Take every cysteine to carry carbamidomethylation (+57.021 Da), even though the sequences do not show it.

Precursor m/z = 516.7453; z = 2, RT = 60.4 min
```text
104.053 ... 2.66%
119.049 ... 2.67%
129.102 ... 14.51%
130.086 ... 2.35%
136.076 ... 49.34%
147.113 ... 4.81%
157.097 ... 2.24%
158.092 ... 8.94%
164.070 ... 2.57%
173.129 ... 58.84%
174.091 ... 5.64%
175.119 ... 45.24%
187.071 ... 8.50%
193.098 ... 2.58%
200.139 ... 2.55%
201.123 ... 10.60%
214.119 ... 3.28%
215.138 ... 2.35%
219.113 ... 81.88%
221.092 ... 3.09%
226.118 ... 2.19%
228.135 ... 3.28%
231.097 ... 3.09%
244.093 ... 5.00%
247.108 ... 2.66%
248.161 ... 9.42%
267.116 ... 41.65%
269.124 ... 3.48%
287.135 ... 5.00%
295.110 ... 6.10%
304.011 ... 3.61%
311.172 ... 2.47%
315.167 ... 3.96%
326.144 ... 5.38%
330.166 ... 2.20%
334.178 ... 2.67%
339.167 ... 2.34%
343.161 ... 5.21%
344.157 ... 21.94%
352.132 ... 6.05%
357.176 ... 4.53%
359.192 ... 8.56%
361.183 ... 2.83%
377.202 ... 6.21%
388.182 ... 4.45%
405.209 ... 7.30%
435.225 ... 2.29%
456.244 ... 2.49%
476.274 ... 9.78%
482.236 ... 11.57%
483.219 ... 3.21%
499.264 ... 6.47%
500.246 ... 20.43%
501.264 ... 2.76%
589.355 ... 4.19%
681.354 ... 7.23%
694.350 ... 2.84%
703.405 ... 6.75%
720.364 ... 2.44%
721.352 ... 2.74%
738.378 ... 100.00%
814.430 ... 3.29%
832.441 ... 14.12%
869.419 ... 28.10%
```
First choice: YMGYLTER
Estimated confidence: 0.99
Formula: C46H69N11O14S
Calculated mass: 1031.4746 Da
Matched intensity: 47%
Bonds covered: 5 of 7
Protein's organism: Helicobacter cinaedi
Measured neutral mass: 1031.476 Da
Peak assignments:
738.378 → y6
136.076 → immonium Y
175.119 → y1
267.116 → a2
869.419 → y7
158.092 → y1-NH3
405.209 → y3
681.354 → y5
295.110 → b2
352.132 → b3
287.135 → y2-NH3
388.182 → y3-NH3
231.097 → internal TE
221.092 → internal GY
361.183 → y6-NH3++
501.264 → y4-NH3
721.352 → y6-NH3
334.178 → internal GYL
104.053 → immonium M
193.098 → internal GY-CO
720.364 → y6-H2O
215.138 → internal LT
435.225 → internal GYLT
Likely also present: SLENIVETK [z=2] - y1 147.113, b2 201.123, y2 248.161, b3 330.166, y3 377.202, y4 476.274, y5 589.355, y7 832.441

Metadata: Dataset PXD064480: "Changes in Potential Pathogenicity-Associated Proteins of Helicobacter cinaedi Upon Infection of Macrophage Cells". Source species: Helicobacter cinaedi CCUG 18818 = ATCC BAA-847. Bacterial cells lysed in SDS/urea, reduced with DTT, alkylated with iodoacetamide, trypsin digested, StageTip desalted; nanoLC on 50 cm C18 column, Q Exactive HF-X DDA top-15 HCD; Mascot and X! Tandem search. Digestion enzyme: trypsin.